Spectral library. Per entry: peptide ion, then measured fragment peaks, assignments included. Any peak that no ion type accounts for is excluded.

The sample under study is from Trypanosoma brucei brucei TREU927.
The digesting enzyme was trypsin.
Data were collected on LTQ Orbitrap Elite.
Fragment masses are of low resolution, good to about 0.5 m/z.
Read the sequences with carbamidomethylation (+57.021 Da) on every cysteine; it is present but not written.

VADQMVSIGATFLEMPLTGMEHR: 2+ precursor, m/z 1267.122
629.38, 0.073 = y_5+
730.47, 0.132 = y_6+
843.53, 0.059 = y_7+
940.61, 1.000 = y_8+
941.54, 0.413 = y_8+ 13C
1071.58, 0.526 = y_9+
1072.60, 0.213 = y_9+ 13C
1182.60, 0.064 = y_10-H2O+
1200.61, 0.286 = y_10+
1201.65, 0.146 = y_10+ 13C
1313.78, 0.206 = y_11+
1314.80, 0.205 = y_11+ 13C
1460.86, 0.284 = y_12+
1461.84, 0.190 = y_12+ 13C
1462.86, 0.226 = b_14+
1561.83, 0.316 = y_13+
1562.86, 0.135 = y_13+ 13C
1575.82, 0.058 = b_15-H2O+
1632.93, 0.113 = y_14+
1633.83, 0.092 = y_14+ 13C
1689.90, 0.770 = y_15+
1803.06, 0.082 = y_16+
1804.08, 0.076 = b_17+
1890.03, 0.190 = y_17+
1891.01, 0.262 = y_17+ 13C
Estimated confidence: good

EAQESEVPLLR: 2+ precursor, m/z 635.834
311.12, 0.121 = b_3-H2O+
440.26, 0.181 = b_4-H2O+
458.25, 0.057 = b_4+
498.36, 1.000 = y_4+
499.36, 0.141 = y_4+ 13C
535.97, 0.163 = y_9++
597.45, 0.286 = y_5+
598.40, 0.074 = y_5+ 13C
656.27, 0.149 = b_6-H2O+
726.58, 0.223 = y_6+
755.41, 0.231 = b_7-H2O+
773.40, 0.181 = b_7+
774.53, 0.101 = b_7+ 13C
813.55, 0.260 = y_7+
814.64, 0.058 = y_7+ 13C
942.59, 0.127 = y_8+
Estimated confidence: firm